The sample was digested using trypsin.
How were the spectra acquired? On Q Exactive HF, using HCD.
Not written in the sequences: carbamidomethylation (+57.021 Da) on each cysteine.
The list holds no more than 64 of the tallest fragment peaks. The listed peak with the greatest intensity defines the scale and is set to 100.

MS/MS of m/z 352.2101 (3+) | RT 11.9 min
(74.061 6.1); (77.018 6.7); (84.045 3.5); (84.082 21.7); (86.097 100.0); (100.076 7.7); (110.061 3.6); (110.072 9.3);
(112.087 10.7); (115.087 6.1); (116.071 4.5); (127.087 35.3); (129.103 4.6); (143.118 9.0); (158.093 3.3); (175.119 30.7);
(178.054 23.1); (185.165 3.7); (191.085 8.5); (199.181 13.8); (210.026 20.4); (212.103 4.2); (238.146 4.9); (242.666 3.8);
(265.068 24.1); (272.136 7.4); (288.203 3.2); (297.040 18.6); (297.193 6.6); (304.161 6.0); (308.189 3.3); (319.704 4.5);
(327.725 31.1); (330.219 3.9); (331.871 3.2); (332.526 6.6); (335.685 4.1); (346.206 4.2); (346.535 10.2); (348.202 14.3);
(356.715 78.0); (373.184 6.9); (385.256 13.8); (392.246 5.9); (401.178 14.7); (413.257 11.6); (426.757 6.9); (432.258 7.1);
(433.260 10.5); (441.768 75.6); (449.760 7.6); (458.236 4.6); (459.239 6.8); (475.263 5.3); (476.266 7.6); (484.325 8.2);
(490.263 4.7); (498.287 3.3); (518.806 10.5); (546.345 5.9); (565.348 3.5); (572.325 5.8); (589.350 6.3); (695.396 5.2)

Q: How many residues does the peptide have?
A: It has 8 residues.

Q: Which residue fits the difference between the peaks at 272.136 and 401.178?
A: The two peaks differ by 129.042; this matches glutamate (E), residue mass 129.043.

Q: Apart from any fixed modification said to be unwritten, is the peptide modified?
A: No, none.

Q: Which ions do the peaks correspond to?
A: 175.119 = y1 +R; 288.203 = y2 +I; 385.256 = y3 +P; 327.725 = y5^2 +LR; 392.246 = y6^2 +E; 449.760 = y7^2 +D; 272.136 = b2 +RD; 401.178 = b3 +E; 335.685 = b5^2 +LR; 158.093 = y1-NH3; 373.184 = a3; 346.206 = precursor-H2O^3; 346.535 = precursor-NH3^3; 84.045 = immonium E-H2O; 86.097 = immonium L/I; 112.087 = immonium R-NH3

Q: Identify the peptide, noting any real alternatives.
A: RDELRPIR (prob. 99%)

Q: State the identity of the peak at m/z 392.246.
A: The ion y6^2 accounts for m/z 392.246: the last 6 residues (ELRPIR), charge 2+.

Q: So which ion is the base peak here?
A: Identity of m/z 86.097: immonium L/I - the immonium ion of leucine or isoleucine.

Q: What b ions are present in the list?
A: b2, b3 and b5.

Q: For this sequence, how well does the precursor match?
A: A theoretical m/z of 352.2087 puts the error at +3.9 ppm.